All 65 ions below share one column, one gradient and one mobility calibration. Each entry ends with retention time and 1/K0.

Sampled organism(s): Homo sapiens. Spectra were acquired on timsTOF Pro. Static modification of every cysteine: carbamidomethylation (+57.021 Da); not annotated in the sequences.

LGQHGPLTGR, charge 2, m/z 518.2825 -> 1/K0 0.850, RT 18.1 min
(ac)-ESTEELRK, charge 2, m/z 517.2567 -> 1/K0 0.833, RT 10.3 min
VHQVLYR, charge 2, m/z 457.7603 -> 1/K0 0.818, RT 17.2 min
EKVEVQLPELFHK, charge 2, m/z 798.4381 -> 1/K0 1.043, RT 59.9 min
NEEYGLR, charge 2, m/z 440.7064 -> 1/K0 0.783, RT 23.8 min
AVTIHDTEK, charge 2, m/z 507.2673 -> 1/K0 0.845, RT 10.9 min
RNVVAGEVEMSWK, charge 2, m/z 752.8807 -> 1/K0 1.011, RT 46.5 min
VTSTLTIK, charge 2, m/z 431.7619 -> 1/K0 0.786, RT 30.5 min
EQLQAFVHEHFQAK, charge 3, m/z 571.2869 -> 1/K0 0.832, RT 47.2 min
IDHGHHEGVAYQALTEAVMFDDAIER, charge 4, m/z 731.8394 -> 1/K0 0.833, RT 77.9 min
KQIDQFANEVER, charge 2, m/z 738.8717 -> 1/K0 0.994, RT 36.3 min
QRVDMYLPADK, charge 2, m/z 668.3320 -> 1/K0 0.948, RT 39.0 min
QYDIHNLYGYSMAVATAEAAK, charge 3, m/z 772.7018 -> 1/K0 1.034, RT 75.7 min
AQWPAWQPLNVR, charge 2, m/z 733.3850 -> 1/K0 0.992, RT 71.8 min
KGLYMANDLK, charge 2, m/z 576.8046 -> 1/K0 0.922, RT 33.4 min
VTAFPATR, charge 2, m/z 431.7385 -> 1/K0 0.780, RT 29.5 min
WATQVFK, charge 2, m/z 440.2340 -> 1/K0 0.762, RT 42.6 min
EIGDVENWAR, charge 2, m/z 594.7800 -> 1/K0 0.902, RT 50.9 min
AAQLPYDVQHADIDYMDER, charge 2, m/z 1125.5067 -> 1/K0 1.227, RT 62.4 min
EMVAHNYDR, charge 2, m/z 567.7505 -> 1/K0 0.900, RT 17.0 min
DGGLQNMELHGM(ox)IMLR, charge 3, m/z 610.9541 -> 1/K0 0.846, RT 62.8 min
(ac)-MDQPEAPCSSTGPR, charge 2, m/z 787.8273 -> 1/K0 1.017, RT 40.9 min
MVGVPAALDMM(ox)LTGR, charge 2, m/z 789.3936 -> 1/K0 1.054, RT 76.0 min
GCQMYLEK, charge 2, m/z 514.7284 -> 1/K0 0.857, RT 28.8 min
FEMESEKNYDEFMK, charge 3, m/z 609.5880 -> 1/K0 0.862, RT 53.2 min
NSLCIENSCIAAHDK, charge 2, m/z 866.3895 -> 1/K0 1.122, RT 36.8 min
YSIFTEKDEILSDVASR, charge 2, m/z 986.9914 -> 1/K0 1.197, RT 71.0 min
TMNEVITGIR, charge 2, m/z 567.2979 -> 1/K0 0.874, RT 46.9 min
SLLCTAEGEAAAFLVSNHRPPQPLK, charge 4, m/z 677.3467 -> 1/K0 0.930, RT 80.4 min
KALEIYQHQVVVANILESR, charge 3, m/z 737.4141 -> 1/K0 0.912, RT 62.9 min
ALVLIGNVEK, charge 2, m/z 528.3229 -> 1/K0 0.876, RT 54.9 min
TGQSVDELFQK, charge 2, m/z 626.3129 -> 1/K0 0.925, RT 47.7 min
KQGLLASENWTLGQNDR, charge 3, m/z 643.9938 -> 1/K0 0.860, RT 53.6 min
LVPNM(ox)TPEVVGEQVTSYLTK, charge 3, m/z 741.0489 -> 1/K0 0.994, RT 78.5 min
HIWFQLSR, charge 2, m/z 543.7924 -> 1/K0 0.882, RT 51.8 min
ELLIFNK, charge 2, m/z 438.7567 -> 1/K0 0.790, RT 56.9 min
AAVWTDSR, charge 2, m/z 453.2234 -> 1/K0 0.792, RT 26.9 min
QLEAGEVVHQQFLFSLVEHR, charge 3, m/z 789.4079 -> 1/K0 1.023, RT 75.8 min
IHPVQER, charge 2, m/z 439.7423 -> 1/K0 0.805, RT 1.8 min
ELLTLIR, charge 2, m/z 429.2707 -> 1/K0 0.800, RT 60.6 min
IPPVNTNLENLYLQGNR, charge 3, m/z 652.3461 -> 1/K0 0.904, RT 70.8 min
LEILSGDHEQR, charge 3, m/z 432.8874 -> 1/K0 0.789, RT 32.3 min
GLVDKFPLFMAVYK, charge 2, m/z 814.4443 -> 1/K0 1.060, RT 89.1 min
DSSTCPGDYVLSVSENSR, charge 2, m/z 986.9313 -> 1/K0 1.116, RT 59.0 min
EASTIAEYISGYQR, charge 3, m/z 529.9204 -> 1/K0 0.809, RT 62.2 min
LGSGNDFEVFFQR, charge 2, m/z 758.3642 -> 1/K0 1.006, RT 75.8 min
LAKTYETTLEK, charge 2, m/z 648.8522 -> 1/K0 0.953, RT 26.8 min
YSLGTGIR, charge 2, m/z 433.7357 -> 1/K0 0.792, RT 36.7 min
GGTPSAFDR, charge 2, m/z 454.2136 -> 1/K0 0.789, RT 23.5 min
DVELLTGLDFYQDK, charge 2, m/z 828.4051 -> 1/K0 1.065, RT 89.3 min
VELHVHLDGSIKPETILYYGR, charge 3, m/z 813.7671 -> 1/K0 0.974, RT 69.0 min
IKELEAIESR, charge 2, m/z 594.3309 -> 1/K0 0.934, RT 35.1 min
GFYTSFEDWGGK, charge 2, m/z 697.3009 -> 1/K0 0.977, RT 68.4 min
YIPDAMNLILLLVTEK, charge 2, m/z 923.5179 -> 1/K0 1.129, RT 113.5 min
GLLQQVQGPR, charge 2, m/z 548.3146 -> 1/K0 0.874, RT 42.7 min
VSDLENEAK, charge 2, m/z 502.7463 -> 1/K0 0.833, RT 20.9 min
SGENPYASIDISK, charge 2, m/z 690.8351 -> 1/K0 0.985, RT 47.1 min
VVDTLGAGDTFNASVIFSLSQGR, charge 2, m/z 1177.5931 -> 1/K0 1.246, RT 94.8 min
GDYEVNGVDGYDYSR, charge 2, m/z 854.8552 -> 1/K0 1.040, RT 46.9 min
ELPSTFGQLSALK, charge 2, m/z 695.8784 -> 1/K0 1.001, RT 69.2 min
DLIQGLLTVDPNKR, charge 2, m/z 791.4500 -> 1/K0 1.129, RT 73.8 min
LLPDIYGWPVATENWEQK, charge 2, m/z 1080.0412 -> 1/K0 1.207, RT 91.9 min
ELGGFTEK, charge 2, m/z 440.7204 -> 1/K0 0.785, RT 30.8 min
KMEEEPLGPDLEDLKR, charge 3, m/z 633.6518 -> 1/K0 0.895, RT 49.3 min
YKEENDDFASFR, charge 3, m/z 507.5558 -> 1/K0 0.784, RT 38.6 min